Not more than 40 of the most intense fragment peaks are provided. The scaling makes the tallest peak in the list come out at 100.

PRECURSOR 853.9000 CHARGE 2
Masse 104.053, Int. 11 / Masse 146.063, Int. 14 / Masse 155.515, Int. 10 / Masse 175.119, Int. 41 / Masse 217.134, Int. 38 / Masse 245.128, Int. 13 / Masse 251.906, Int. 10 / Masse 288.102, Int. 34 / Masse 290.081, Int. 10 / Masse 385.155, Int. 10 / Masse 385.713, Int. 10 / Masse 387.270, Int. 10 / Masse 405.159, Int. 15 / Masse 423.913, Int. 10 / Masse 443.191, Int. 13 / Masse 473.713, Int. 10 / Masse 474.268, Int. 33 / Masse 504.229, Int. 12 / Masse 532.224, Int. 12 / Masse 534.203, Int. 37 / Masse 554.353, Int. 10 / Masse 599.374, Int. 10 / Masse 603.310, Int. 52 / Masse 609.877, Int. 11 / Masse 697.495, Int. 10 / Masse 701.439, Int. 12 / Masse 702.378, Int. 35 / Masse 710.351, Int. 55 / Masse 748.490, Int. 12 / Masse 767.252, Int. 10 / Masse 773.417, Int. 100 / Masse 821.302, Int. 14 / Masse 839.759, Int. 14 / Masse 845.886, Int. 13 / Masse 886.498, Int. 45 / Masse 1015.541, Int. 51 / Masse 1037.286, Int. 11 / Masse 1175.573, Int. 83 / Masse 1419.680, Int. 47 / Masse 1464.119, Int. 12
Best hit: [Acetyl]-MNPFC[Carbamidomethyl]EIAVEEAVR (prob. 0.99)
Modifications: acetylation on the N-terminus and carbamidomethylation on C5 | Elemental formula: C73H115N19O24S2 | Calculated mass: 1705.7804 Da | Matched intensity: 75% | Species: Homo sapiens | Neutral mass: 1705.785 Da | Stretches of unproven order: M1-N2, E11-V13
Assigned peaks: y7 773.417 | y10 1175.573 | y12 2+ 710.351 | y5 603.310 | y9 1015.541 | y8 886.498 | y1 175.119 | PF-CO internal 217.134 | PFC[Carbamidomethyl]E internal 534.203 | y6 702.378 | b2 288.102 | y4 474.268 | PFC[Carbamidomethyl] internal 405.159 | a1 146.063 | b6 821.302 | PF internal 245.128 | a4 504.229 | b4 532.224 | immonium M 104.053 | b3 385.155 | C[Carbamidomethyl]E internal 290.081

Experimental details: Sample source (organism): Homo sapiens. Experimental condition: strain: K562; material: cytoplasmic fraction; extract: total protein; method: nanoLC-MS/MS Q Exactive Plus, data-dependent. Precursor fragmentation: HCD.